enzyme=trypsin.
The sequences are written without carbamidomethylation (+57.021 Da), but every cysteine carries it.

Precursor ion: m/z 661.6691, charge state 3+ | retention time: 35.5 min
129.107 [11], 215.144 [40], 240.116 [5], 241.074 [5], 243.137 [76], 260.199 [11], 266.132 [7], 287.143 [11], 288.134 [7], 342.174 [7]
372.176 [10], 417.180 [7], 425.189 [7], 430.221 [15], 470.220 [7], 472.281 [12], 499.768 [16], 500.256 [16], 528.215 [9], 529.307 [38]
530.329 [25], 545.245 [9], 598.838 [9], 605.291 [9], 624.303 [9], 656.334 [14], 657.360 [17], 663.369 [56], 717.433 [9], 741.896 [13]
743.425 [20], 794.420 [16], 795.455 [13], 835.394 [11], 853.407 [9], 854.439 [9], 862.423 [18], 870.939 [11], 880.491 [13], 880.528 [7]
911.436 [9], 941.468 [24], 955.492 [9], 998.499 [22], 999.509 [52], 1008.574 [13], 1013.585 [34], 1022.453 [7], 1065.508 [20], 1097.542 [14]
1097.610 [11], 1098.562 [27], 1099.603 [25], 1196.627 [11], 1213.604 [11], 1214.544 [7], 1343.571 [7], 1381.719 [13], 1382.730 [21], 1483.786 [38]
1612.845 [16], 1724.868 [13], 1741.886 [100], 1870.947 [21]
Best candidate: LEEETGQVVGFHQPGSIR
Match confidence: 0.99
Competing matches: none
Molecular formula: C86H135N25O29; Calculated mass: 1981.9858 Da; Matched intensity: 24%; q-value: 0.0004; Precursor neutral mass: 1981.985 Da
Identified fragments:
129.107 [11] ?, 215.144 [40] ?, 240.116 [5] ?, 241.074 [5] ?, 243.137 [76] b_2, 260.199 [11] ?, 266.132 [7] ?, 287.143 [11] ?, 288.134 [7] ?, 342.174 [7] ?
372.176 [10] b_3, 417.180 [7] ?, 425.189 [7] ?, 430.221 [15] ?, 470.220 [7] ?, 472.281 [12] ?, 499.768 [16] y_9 2+, 500.256 [16] ?, 528.215 [9] ?, 529.307 [38] y_5
530.329 [25] ?, 545.245 [9] ?, 598.838 [9] y_11 2+, 605.291 [9] ?, 624.303 [9] ?, 656.334 [14] ?, 657.360 [17] y_6, 663.369 [56] ?, 717.433 [9] ?, 741.896 [13] y_14 2+
743.425 [20] ?, 794.420 [16] y_7, 795.455 [13] ?, 835.394 [11] ?, 853.407 [9] ?, 854.439 [9] ?, 862.423 [18] y_16-NH3 2+, 870.939 [11] y_16 2+, 880.491 [13] ?, 880.528 [7] ?
911.436 [9] ?, 941.468 [24] ?, 955.492 [9] ?, 998.499 [22] y_9, 999.509 [52] ?, 1008.574 [13] ?, 1013.585 [34] ?, 1022.453 [7] ?, 1065.508 [20] ?, 1097.542 [14] ?
1097.610 [11] ?, 1098.562 [27] ?, 1099.603 [25] ?, 1196.627 [11] ?, 1213.604 [11] ?, 1214.544 [7] ?, 1343.571 [7] ?, 1381.719 [13] y_13, 1382.730 [21] y_13 iso1, 1483.786 [38] ?
1612.845 [16] ?, 1724.868 [13] ?, 1741.886 [100] ?, 1870.947 [21] ?